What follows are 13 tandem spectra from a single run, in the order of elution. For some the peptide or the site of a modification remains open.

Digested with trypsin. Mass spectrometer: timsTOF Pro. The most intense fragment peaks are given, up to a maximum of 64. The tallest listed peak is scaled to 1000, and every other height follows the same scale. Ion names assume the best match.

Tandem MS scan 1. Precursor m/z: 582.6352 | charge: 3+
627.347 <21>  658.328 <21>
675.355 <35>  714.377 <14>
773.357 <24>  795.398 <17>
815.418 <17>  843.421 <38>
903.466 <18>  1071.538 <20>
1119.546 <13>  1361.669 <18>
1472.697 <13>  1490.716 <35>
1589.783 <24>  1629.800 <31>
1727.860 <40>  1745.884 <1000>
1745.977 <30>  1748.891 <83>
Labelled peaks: 1745.884 (precursor+), 843.421 (b7+), 675.355 (y5+), 1490.716 (y12+), 1629.800 (y13-NH3+), 773.357 (y6-NH3+), 658.328 (y5-NH3+), 627.347 (b5+), 1071.538 (b9+), 903.466 (y7+), 1361.669 (y11+), 714.377 (b6+), 1119.546 (y9+), 1472.697 (y12-H2O+)
Potential peptides:
* VRELESELDSEQRR [probable, 90%]
PTMs: none
Cleavages seen: 6 of 13
Measured neutral mass: 1744.884 Da

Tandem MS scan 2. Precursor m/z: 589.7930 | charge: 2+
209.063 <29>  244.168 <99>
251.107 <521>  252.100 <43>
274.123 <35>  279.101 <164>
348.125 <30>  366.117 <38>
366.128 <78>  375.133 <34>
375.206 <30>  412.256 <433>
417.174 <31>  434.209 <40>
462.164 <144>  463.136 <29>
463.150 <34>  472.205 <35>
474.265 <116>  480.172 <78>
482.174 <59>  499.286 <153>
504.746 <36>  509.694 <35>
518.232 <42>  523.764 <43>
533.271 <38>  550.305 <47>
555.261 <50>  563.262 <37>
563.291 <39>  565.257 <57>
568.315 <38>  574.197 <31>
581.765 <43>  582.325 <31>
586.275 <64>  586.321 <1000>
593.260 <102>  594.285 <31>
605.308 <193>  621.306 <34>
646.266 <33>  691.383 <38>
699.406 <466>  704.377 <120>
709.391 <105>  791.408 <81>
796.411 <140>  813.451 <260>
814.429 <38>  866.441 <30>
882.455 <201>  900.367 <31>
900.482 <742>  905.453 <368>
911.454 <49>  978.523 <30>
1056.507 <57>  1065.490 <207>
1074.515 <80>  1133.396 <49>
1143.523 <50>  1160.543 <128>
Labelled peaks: 586.321 (y6+), 900.482 (y9+), 251.107 (a2+), 699.406 (y7+), 412.256 (y4+), 813.451 (y8+), 279.101 (b2+), 499.286 (y5+), 462.164 (b4-H2O+), 796.411 (y8-NH3+), 593.260 (b5+), 244.168 (y2+), 366.128 (b3+), 480.172 (b4+), 523.764 (y10-NH3++), 568.315 (y6-H2O+), 463.150 (b4-NH3+), 348.125 (b3-H2O+)
Potential peptides:
* DYSNISSPAPK [secure, 99%]
PTMs: none
Cleavages seen: 7 of 10
Measured neutral mass: 1177.571 Da
Likely also present: IC[Carbamidomethyl]NSVMVAER/2 at m/z 589.79, with 274.123 (b2+), 474.265 (y4+), 605.308 (y5+), 704.377 (y6+), 791.408 (y7+), 905.453 (y8+), 1065.490 (y9+)

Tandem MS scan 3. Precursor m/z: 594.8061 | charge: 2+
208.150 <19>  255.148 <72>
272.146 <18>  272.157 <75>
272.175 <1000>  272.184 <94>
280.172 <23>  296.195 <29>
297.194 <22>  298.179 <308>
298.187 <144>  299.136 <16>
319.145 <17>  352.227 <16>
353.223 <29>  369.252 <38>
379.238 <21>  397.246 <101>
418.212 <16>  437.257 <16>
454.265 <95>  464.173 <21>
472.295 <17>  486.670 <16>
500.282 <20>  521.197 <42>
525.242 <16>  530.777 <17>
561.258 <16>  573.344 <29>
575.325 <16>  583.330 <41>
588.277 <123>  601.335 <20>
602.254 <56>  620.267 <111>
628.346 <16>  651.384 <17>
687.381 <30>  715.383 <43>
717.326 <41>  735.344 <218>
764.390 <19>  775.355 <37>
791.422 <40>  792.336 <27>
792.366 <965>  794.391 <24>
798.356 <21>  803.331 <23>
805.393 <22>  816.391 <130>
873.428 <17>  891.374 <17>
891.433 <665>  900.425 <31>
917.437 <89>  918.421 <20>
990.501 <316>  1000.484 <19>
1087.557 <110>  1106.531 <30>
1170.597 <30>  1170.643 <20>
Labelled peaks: 272.175 (y2+), 792.366 (y7+), 891.433 (y8+), 990.501 (y9+), 298.179 (b3+), 735.344 (y6+), 588.277 (y5+), 1087.557 (y10+), 397.246 (b4+), 454.265 (b5+), 917.437 (b9+), 255.148 (y2-NH3+), 715.383 (b7+), 583.330 (b6-H2O+), 717.326 (y6-H2O+), 369.252 (a4+), 687.381 (a7+), 573.344 (a6+), 296.195 (PVV internal), 379.238 (b4-H2O+), 601.335 (b6+), 873.428 (y8-H2O+), 418.212 (VGFN internal)
Potential peptides:
* TPVVGFNSDPR [secure, 99%]
PTMs: none
Cleavages seen: 8 of 10
Measured neutral mass: 1187.598 Da

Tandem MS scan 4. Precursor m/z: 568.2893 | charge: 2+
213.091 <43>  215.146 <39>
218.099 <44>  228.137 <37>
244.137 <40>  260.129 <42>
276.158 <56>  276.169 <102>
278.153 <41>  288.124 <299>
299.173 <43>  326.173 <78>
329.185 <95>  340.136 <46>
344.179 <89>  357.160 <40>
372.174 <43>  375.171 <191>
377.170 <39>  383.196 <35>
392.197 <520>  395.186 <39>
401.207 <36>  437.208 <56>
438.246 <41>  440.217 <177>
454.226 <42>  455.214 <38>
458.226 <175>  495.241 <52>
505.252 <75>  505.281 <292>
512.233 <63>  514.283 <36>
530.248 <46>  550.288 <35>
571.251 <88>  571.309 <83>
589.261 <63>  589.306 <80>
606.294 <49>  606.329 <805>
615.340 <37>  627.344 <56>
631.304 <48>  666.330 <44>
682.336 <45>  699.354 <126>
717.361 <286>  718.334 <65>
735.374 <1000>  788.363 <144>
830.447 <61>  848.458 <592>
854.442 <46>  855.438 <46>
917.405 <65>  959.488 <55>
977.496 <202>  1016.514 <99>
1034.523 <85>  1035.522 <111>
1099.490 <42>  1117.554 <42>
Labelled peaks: 735.374 (y6+), 606.329 (y5+), 848.458 (y7+), 392.197 (y3+), 288.124 (b3+), 505.281 (y4+), 717.361 (y6-H2O+), 977.496 (y8+), 375.171 (y3-NH3+), 458.226 (ETLN internal), 1016.514 (y9-H2O+), 329.185 (TLN internal), 1034.523 (y9+), 589.306 (y5-NH3+), 718.334 (y6-NH3+), 512.233 (b5-H2O+), 830.447 (y7-H2O+), 959.488 (y8-H2O+), 631.304 (b6+), 530.248 (b5+), 260.129 (a3+), 278.153 (y2+), 228.137 (LN internal), 401.207 (b4+), 383.196 (b4-H2O+)
Potential peptides:
* TGELETLNMK [secure, 99%]
PTMs: none
Cleavages seen: 8 of 9
Measured neutral mass: 1134.564 Da

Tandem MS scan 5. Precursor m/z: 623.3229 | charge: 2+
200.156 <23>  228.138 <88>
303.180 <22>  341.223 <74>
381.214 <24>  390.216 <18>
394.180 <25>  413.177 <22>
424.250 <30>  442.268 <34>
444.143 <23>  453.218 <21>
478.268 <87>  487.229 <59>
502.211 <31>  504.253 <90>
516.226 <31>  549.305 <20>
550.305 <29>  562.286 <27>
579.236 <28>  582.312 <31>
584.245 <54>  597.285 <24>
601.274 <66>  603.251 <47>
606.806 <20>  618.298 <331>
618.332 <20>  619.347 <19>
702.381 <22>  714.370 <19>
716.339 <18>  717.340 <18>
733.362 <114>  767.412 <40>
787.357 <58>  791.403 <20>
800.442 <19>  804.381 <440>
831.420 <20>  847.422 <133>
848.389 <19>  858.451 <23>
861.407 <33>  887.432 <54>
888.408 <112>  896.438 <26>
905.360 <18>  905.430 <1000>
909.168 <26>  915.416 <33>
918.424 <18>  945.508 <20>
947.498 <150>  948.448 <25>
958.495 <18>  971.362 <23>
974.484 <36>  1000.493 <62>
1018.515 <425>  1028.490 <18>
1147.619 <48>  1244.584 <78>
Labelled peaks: 905.430 (y7+), 804.381 (y6+), 1018.515 (y8+), 618.298 (y5+), 888.408 (y7-NH3+), 504.253 (y4+), 228.138 (b2+), 341.223 (b3+), 601.274 (y5-NH3+), 1000.493 (y8-H2O+), 487.229 (y4-NH3+), 787.357 (y6-NH3+), 887.432 (y7-H2O+), 442.268 (b4+), 516.226 (TWNN internal), 502.211 (WNNS internal), 424.250 (b4-H2O+), 394.180 (y6-NH3++), 303.180 (y2+), 453.218 (y7++), 390.216 (y3+)
Potential peptides:
* NIITWNNSQR [secure, 99%]
PTMs: none
Cleavages seen: 7 of 9
Measured neutral mass: 1244.631 Da

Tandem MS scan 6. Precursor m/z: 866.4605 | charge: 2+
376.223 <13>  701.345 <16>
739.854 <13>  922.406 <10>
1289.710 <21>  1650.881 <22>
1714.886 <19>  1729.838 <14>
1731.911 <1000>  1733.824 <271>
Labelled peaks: 1731.911 (precursor+), 1289.710 (y11+), 376.223 (y3+)
Potential peptides:
* [Acetyl]-ATIDGRPAQYQITQK [uncertain, 60%]
* something else [uncertain, 40%]
Measured neutral mass: 1730.906 Da

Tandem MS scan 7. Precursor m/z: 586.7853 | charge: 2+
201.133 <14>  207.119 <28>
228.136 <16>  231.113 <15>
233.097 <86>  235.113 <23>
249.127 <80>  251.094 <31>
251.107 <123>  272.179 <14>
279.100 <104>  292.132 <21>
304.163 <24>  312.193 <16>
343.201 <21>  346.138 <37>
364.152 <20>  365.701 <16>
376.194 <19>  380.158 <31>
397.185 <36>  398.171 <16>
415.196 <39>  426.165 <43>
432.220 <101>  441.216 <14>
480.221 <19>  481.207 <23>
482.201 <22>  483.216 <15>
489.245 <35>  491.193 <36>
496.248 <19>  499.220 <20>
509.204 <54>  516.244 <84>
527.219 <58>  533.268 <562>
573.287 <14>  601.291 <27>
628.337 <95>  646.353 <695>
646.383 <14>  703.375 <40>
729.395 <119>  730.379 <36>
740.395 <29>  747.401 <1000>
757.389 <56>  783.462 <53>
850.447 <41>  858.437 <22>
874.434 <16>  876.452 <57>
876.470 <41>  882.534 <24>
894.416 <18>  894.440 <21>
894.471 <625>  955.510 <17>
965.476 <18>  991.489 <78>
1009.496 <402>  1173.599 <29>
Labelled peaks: 747.401 (y6+), 646.353 (y5+), 894.471 (y7+), 533.268 (y4+), 1009.496 (y8+), 251.107 (a2+), 729.395 (y6-H2O+), 279.100 (b2+), 432.220 (y3+), 628.337 (y5-H2O+), 516.244 (y4-NH3+), 991.489 (y8-H2O+), 527.219 (b4+), 876.452 (y7-H2O+), 509.204 (b4-H2O+), 426.165 (b3+), 415.196 (y3-NH3+), 346.138 (DFT-H2O internal), 730.379 (y6-NH3+), 304.163 (y2+), 343.201 (LTQ internal), 499.220 (a4+), 364.152 (DFT internal), 496.248 (y8-H2O++), 398.171 (a3+)
Potential peptides:
* YDFTLTQER [secure, 99%]
PTMs: none
Cleavages seen: 7 of 8
Measured neutral mass: 1171.556 Da

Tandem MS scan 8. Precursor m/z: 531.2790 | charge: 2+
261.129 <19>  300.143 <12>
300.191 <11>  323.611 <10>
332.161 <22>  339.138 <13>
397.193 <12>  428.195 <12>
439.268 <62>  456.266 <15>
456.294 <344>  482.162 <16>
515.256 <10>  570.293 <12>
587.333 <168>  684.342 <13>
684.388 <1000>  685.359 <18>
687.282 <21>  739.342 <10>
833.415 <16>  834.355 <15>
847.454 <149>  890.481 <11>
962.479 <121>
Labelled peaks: 684.388 (y6+), 456.294 (y4+), 587.333 (y5+), 847.454 (y7+), 962.479 (y8+), 439.268 (y4-NH3+), 397.193 (PMPA internal)
Potential peptides:
* VDYPMPAIR [secure, 99%]
PTMs: none
Cleavages seen: 5 of 8
Measured neutral mass: 1060.543 Da

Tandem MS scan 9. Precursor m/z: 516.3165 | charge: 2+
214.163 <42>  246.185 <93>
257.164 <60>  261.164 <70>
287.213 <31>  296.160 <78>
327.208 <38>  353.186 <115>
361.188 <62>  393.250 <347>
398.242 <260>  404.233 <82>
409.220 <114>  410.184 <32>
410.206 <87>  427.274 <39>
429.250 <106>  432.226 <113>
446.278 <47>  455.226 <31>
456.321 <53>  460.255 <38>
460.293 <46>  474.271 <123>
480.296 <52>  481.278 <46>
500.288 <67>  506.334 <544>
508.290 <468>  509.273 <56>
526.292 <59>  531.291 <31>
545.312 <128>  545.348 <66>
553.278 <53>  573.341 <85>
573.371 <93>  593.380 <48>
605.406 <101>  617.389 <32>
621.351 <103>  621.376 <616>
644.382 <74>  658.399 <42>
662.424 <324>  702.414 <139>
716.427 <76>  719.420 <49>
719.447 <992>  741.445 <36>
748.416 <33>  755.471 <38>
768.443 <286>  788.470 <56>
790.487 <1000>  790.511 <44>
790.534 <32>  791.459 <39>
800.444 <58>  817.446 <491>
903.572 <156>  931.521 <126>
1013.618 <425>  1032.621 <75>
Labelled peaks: 790.487 (y8+), 719.447 (y7+), 506.334 (y4+), 508.290 (b6-H2O+), 662.424 (y6+), 903.572 (y9+), 702.414 (y7-NH3+), 353.186 (b4-NH3+), 409.220 (b5-H2O+), 605.406 (y5+), 410.206 (b5-NH3+), 296.160 (b3-NH3+), 526.292 (b6+), 509.273 (b6-NH3+)
Potential peptides:
* QLAGGVVFIK [secure, 99%]
PTMs: none
Cleavages seen: 6 of 9
Measured neutral mass: 1030.618 Da

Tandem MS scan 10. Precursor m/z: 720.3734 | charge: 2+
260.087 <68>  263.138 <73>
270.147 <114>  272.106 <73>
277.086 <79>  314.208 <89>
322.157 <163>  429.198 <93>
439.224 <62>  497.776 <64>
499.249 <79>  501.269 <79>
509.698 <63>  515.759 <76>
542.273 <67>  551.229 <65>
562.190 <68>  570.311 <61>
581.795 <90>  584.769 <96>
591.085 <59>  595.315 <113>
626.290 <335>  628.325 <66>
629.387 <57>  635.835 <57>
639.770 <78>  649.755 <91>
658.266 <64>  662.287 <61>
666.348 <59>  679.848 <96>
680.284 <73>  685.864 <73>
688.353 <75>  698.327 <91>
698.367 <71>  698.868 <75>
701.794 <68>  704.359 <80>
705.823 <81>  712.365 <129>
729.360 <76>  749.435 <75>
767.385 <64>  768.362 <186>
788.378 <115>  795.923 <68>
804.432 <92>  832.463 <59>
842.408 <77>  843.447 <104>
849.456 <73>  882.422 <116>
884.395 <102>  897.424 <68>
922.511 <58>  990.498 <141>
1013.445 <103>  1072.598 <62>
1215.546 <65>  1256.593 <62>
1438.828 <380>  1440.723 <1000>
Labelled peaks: 626.290 (y5+), 768.362 (y7+), 882.422 (y8+), 1013.445 (y9+), 314.208 (b3+)
Potential peptides:
* IISLMNAAYSSNR [probable, 90%]
PTMs: none
Cleavages seen: 5 of 12
Measured neutral mass: 1438.732 Da

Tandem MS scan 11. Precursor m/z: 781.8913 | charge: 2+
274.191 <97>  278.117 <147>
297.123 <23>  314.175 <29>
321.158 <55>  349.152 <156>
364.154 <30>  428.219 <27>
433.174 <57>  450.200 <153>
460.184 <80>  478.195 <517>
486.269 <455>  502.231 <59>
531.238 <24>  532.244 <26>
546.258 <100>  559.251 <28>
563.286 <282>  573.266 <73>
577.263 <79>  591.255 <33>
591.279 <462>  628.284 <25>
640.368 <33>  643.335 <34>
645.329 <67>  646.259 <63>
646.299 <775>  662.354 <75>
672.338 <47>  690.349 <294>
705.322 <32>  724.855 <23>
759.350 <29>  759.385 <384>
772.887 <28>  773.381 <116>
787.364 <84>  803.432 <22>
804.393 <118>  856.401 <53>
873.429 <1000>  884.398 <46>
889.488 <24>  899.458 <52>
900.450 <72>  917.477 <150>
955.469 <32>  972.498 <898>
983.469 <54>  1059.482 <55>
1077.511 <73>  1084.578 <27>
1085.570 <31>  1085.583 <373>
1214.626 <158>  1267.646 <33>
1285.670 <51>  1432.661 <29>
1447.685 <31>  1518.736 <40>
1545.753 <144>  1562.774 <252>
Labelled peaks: 873.429 (y7+), 972.498 (y8+), 646.299 (y5+), 478.195 (b5+), 591.279 (b6+), 486.269 (y4+), 759.385 (y6+), 1085.583 (y9+), 690.349 (b7+), 563.286 (a6+), 1562.774 (precursor+), 1214.626 (y10+), 349.152 (b4+), 450.200 (a5+), 917.477 (b9+), 278.117 (b3+), 804.393 (b8+), 773.381 (precursor-NH3++), 274.191 (y2+), 787.364 (b8-NH3+), 460.184 (b5-H2O+), 662.354 (a7+), 1077.511 (b10+), 573.266 (b6-H2O+), 900.450 (b9-NH3+), 321.158 (a4+), 856.401 (y7-NH3+), 899.458 (b9-H2O+), 1285.670 (y11+), 672.338 (b7-H2O+), 643.335 (y11++), 1267.646 (y11-H2O+), 955.469 (y8-NH3+), 364.154 (YAE internal), 314.175 (AEI internal), 772.887 (precursor-H2O++), 628.284 (y5-H2O+), 889.488 (a9+)
Potential peptides:
* GGYAEIVNLC[Carbamidomethyl]PDVR [secure, 99%]
PTMs: carbamidomethylation on C10
Cleavages seen: 9 of 13
Measured neutral mass: 1561.768 Da

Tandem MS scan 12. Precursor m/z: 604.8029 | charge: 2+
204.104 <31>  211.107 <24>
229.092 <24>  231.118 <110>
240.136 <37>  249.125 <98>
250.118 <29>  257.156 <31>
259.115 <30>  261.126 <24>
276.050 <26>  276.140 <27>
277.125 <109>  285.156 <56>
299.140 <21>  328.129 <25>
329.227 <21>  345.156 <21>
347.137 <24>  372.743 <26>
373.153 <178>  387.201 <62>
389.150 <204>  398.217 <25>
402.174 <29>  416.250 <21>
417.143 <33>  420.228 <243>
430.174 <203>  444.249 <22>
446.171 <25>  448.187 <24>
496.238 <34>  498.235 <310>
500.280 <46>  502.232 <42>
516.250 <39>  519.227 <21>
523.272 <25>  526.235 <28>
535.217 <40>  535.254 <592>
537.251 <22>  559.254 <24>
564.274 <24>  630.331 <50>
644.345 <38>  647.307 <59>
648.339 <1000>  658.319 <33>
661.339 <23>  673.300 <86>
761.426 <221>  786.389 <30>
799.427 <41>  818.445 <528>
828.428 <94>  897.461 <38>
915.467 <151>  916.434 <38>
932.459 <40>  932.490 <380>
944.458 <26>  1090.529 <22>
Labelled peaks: 648.339 (y5+), 535.254 (y4+), 818.445 (y7+), 932.490 (y8+), 420.228 (y3+), 761.426 (y6+), 389.150 (LDC[Carbamidomethyl] internal), 430.174 (b4-H2O+), 373.153 (b3-H2O+), 915.467 (y8-NH3+), 249.125 (a2+), 285.156 (NGL internal), 630.331 (y5-H2O+), 502.232 (LLDC[Carbamidomethyl] internal), 448.187 (b4+)
Potential peptides:
* EFNGLLDC[Carbamidomethyl]LK [secure, 99%]
PTMs: carbamidomethylation on C8
Cleavages seen: 6 of 9
Measured neutral mass: 1207.591 Da

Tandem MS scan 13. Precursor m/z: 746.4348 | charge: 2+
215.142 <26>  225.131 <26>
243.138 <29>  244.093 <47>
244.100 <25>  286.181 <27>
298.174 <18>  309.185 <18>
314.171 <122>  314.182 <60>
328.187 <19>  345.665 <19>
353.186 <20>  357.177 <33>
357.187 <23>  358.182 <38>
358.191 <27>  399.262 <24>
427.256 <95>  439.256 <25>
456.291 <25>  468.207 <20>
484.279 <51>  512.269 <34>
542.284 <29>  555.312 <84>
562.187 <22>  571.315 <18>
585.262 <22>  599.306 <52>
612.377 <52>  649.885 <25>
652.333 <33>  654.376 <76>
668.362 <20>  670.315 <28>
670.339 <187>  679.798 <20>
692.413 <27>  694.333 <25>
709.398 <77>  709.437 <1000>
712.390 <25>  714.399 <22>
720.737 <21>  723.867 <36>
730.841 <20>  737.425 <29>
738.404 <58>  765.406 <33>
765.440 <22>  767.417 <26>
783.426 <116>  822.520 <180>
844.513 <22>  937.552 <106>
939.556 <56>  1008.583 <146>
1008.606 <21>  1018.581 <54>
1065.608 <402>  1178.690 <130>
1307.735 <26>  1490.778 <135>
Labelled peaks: 709.437 (y7+), 1065.608 (y11+), 670.339 (b7+), 822.520 (y8+), 1008.583 (y10+), 1178.690 (y12+), 314.171 (b3+), 783.426 (b8+), 937.552 (y9+), 427.256 (b4+), 555.312 (b6+), 654.376 (y13++), 484.279 (b5+), 244.093 (GAD internal), 652.333 (b7-H2O+), 357.177 (LGAD internal), 737.425 (precursor-H2O++), 692.413 (y7-NH3+), 1307.735 (y13+), 399.262 (a4+)
Potential peptides:
* ALELGADLPPLGGLR [secure, 99%]
PTMs: none
Cleavages seen: 7 of 14
Measured neutral mass: 1490.855 Da